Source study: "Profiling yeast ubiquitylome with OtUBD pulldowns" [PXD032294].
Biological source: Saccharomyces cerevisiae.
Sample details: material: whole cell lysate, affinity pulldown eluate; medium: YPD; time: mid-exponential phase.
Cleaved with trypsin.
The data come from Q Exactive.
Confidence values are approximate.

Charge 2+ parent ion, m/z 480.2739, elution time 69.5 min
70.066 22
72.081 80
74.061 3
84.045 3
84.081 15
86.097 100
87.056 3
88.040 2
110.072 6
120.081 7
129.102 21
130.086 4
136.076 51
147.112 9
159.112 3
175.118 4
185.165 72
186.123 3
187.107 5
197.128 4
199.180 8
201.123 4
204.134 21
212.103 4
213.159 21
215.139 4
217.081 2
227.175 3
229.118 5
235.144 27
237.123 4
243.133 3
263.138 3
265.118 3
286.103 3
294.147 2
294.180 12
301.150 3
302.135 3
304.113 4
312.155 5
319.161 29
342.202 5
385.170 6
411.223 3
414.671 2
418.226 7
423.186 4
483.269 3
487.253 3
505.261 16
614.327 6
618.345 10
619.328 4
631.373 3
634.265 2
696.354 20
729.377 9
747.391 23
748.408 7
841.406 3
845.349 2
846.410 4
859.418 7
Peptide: LVEISVN[Deamidated]GK 99%
Formula: C42H74N10O15
Monoisotopic mass: 958.5335 Da
Matched intensity: 65%
Backbone bonds with an ion: 7 of 8
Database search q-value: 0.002
Taxon: Saccharomyces cerevisiae
Measured neutral mass: 958.533 Da
Assigned peaks: 72.081 is V immonium | 84.045 is E-H2O immonium | 84.081 is K-NH3 immonium | 86.097 is L/I immonium | 129.102 is y1-H2O+ | 130.086 is y1-NH3+ | 147.112 is y1+ | 185.165 is a2+ | 186.123 is y2-H2O+ | 187.107 is y2-NH3+ | 201.123 is internal IS | 204.134 is y2+ | 213.159 is b2+ | 215.139 is internal EI-CO | 229.118 is internal VE | 243.133 is internal EI | 301.150 is y3-H2O+ | 302.135 is y3-NH3+ | 319.161 is y3+ | 342.202 is b3+ | 418.226 is y4+ | 487.253 is y5-H2O+ | 505.261 is y5+ | 618.345 is y6+ | 729.377 is y7-H2O+ | 747.391 is y7+